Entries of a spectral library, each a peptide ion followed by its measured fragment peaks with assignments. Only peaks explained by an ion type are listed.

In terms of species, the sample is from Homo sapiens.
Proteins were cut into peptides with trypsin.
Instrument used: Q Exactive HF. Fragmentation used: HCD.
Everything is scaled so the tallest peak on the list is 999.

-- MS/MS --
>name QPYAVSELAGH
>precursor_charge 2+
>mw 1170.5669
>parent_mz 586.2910
102.0551,167 Imm-E
110.0713,383 Imm-H
136.0754,999 Imm-Y
156.0764,711 y1
208.1075,256 b2-18
209.0914,120 b2-17
213.0981,501 y2
240.1337,130 internal-AVS-18
258.1442,176 internal-AVS
284.1344,244 y3
372.1533,311 b3-17
397.2179,123 y4
443.1912,253 b4-17
577.2844,432 precursor-18^2+
613.2924,381 y6
712.3602,149 y7
998.4919,130 b10-18
Posterior probability: 99%